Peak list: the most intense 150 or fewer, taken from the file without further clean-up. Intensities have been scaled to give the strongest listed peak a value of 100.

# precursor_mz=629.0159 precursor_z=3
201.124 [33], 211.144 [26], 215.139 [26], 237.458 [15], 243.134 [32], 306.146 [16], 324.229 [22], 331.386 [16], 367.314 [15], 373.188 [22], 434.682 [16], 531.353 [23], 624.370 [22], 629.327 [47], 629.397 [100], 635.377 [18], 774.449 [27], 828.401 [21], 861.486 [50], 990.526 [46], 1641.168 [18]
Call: IEPIIESIESGWTGILK
Reliability: good
PTMs: none
Chemical formula: C87H141N19O27
Theoretical neutral mass: 1884.0244 Da
Mass error: +0.8 ppm
Bond coverage: 5 of 16
Source protein: Glucan endo-1,3-beta-D-glucosidase 1 (DSE4, P53753)
Location: 1054-1070
Species: Saccharomyces cerevisiae
Precursor neutral mass: 1884.026 Da
Residues the ladder does not order: I1-E2, P3-I8, G11-W12, T13-K17
Fragment matches:
ion	m/z
SI internal	201.12
PI internal	211.14
a2	215.14
b2	243.13
PII internal	324.23
y5	531.35
y7	774.45
y8	861.49
y9	990.53

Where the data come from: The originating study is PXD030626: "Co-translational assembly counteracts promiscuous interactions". Sample: Saccharomyces cerevisiae. Proteins were subjected to digestion with trypsin. MS/MS acquired on Orbitrap Fusion Lumos. Fragments with a clear isotope pattern were recalculated as singly charged ions.